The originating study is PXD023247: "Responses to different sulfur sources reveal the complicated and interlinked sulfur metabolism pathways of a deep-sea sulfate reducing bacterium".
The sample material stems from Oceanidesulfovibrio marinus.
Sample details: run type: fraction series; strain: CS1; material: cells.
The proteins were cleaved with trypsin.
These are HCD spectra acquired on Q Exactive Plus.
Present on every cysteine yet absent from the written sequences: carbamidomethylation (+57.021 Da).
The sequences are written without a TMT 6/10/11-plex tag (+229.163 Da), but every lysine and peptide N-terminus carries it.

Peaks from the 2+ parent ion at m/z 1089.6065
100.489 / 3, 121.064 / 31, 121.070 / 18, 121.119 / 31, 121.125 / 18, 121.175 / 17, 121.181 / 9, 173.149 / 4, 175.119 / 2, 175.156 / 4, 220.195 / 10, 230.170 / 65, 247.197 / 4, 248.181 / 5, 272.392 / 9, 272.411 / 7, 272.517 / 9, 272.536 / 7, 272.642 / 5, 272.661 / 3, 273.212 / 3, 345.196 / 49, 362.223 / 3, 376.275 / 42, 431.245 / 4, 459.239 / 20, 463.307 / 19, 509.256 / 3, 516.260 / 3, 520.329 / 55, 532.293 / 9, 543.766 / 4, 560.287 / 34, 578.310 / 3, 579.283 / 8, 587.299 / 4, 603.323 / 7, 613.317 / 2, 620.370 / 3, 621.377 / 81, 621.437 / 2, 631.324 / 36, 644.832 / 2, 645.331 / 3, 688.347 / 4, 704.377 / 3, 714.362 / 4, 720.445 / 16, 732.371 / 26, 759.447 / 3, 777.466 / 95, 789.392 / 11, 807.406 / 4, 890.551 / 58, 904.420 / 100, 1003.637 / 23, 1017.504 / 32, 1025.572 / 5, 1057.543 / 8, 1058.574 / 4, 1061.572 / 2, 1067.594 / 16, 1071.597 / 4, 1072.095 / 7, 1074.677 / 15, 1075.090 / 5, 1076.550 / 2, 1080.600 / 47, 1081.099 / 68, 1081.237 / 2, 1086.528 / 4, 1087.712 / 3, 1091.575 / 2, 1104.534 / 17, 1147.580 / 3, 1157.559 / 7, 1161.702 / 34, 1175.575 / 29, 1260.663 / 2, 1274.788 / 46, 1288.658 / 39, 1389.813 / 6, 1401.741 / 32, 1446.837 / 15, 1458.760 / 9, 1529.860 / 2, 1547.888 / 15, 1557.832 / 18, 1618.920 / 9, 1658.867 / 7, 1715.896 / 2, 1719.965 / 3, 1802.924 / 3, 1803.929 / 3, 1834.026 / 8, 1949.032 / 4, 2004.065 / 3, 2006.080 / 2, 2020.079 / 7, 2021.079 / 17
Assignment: DNTATGDISAIIGVTGSK
Certainty: high, 99%
Chemical formula: C87[13C]8H162N22[15N]2O33; Theoretical neutral mass: 2177.1945 Da; Bonds covered: 17 of 17; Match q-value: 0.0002; Measured neutral mass: 2177.198 Da; Residues the ladder does not order: none
Annotated peaks:
376.275: y1
463.307: y2
520.329: y3
621.377: y4
720.445: y5
777.466: y6
890.551: y7
1003.637: y8
1074.677: y9
1161.702: y10
1274.788: y11
1389.813: y12
1446.837: y13
1547.888: y14
1618.920: y15
1719.965: y16
1834.026: y17
345.196: b1
459.239: b2
560.287: b3
631.324: b4
732.371: b5
789.392: b6
904.420: b7
1017.504: b8
1104.534: b9
1175.575: b10
1288.658: b11
1401.741: b12
1458.760: b13
1557.832: b14
1658.867: b15
1715.896: b16
1802.924: b17
1529.860: y14-18
613.317: b4-18
714.362: b5-18
1086.528: b9-18
1157.559: b10-18
431.245: a2
532.293: a3
704.377: a5
1147.580: a10
1260.663: a11
1080.600: prec-18(2+)
1081.099: prec-17(2+)
230.170: intact tag
1803.929: b17 M+1